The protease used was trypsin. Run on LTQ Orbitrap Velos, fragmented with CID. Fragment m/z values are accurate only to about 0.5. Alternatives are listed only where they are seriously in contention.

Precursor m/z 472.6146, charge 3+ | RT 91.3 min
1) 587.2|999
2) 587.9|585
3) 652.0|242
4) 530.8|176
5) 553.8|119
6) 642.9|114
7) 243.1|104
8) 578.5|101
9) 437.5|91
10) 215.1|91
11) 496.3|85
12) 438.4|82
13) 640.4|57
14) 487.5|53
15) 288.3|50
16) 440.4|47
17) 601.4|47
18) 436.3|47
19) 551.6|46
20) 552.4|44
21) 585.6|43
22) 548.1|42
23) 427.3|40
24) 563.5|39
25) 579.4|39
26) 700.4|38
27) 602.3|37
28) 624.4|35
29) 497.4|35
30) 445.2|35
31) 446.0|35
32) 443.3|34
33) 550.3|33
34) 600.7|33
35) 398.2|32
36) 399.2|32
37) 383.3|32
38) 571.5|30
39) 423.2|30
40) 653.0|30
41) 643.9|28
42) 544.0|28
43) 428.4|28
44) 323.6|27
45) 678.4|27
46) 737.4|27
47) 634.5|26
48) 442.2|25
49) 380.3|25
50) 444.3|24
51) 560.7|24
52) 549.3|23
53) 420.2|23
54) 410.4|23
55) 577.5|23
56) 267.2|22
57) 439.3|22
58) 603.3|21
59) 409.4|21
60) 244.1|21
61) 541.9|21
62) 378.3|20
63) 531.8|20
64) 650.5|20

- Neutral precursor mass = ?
  1414.822 Da, from (m/z − 1.00728) × 3.

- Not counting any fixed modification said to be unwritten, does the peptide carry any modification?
  Yes. Reportable: a heavy SILAC label on R12.

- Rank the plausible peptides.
  LELSVHLQPITR(+10.01) 99%

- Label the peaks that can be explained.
  215.1 (a(2)) | 243.1 (b(2)) | 443.3 (b(4)) | 496.3 (y(4)) | 497.4 (y(4) iso1) | 530.8 (y(9) 2+) | 578.5 (y(10)-H2O 2+) | 587.2 (y(10) 2+) | 624.4 (y(5)) | 642.9 (y(11)-H2O 2+) | 652.0 (y(11) 2+) | 737.4 (y(6))

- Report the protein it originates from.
  U5 small nuclear ribonucleoprotein 200 kDa helicase (SNRNP200, O75643), residues 1184 to 1195.

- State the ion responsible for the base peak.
  m/z 587.2 = y(10) 2+; the last 10 residues (LSVHLQPITR), charge 2+.